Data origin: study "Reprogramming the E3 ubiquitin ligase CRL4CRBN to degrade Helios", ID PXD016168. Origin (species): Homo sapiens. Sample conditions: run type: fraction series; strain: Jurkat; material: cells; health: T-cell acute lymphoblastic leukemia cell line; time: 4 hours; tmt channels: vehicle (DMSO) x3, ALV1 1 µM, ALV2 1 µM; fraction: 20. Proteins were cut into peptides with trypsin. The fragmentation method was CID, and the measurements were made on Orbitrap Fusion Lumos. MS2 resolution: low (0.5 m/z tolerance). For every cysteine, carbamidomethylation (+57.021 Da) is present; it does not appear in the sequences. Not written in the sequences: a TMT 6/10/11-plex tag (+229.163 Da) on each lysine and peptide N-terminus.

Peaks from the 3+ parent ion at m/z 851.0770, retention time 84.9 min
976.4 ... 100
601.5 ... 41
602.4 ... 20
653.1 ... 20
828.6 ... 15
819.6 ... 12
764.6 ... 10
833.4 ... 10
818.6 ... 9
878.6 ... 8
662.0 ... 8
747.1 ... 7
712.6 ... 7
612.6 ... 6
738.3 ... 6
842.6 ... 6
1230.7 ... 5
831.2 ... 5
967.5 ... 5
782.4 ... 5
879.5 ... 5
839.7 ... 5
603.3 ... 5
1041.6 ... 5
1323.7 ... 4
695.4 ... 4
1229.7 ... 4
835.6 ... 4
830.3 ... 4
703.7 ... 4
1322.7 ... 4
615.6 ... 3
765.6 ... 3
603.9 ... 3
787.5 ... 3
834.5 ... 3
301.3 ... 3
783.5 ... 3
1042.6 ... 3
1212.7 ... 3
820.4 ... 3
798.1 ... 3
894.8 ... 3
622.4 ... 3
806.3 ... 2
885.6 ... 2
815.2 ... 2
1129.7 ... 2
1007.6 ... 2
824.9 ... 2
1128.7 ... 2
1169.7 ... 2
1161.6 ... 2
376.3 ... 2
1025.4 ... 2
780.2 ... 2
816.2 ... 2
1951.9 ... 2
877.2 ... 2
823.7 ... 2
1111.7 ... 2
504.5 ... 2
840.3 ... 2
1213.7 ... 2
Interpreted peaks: b15++ (976.4) | y3 (601.5) | y3 isotope (602.4) | b10-H2O++ (653.1) | b13-H2O++ or y12-NH3++ (828.6) | y4 (764.6) | y5 (878.6) | b10++ (662.0) | b12-H2O++ (747.1) | b11++ (712.6) | b9++ (612.6) | b5 (782.4) | b6 (879.5) | y6 (1041.6) | b4 (695.4) | y8 (1229.7) | b10 (1322.7) | y8++ (615.6) | y4 isotope (765.6) | y3++ (301.3) | b5 isotope (783.5) | y6 isotope (1042.6) | y8-NH3 (1212.7) | b7 (1007.6) | y7 (1128.7) | y1 (376.3) | y2 (504.5) | y8-NH3 isotope (1213.7)
Possible peptides:
1. SCSMSPQDTVTSYNYPQK	99%
Chemical formula: C103[13C]8H173N25[15N]2O37S2
Calculated mass: 2550.2136 Da
Precursor mass error: -1.7 ppm
Bonds covered: 13 of 17
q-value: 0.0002
Source protein: UDP-N-acetylglucosamine transferase subunit ALG13 (ALG13, Q9NP73)
Protein positions: 826-843
Observed mass: 2550.209 Da